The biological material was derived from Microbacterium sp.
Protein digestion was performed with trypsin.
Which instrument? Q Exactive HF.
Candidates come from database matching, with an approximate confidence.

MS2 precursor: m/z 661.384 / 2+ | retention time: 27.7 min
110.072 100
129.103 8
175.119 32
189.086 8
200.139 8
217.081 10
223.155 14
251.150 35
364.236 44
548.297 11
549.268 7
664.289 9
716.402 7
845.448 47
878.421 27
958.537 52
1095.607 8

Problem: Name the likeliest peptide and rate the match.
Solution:
1. LLHLENELGKR, 0.99

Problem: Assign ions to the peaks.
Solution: {"175.119": "y(1)+", "716.402": "y(6)+", "845.448": "y(7)+", "958.537": "y(8)+", "1095.607": "y(9)+", "548.297": "y(9)++", "364.236": "b(3)+", "223.155": "LH-CO internal", "251.150": "LH internal", "110.072": "immonium H"}

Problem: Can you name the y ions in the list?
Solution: y1, y6, y7, y8 and y9.

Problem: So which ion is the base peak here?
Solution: m/z 110.072 is immonium H: the immonium ion of histidine.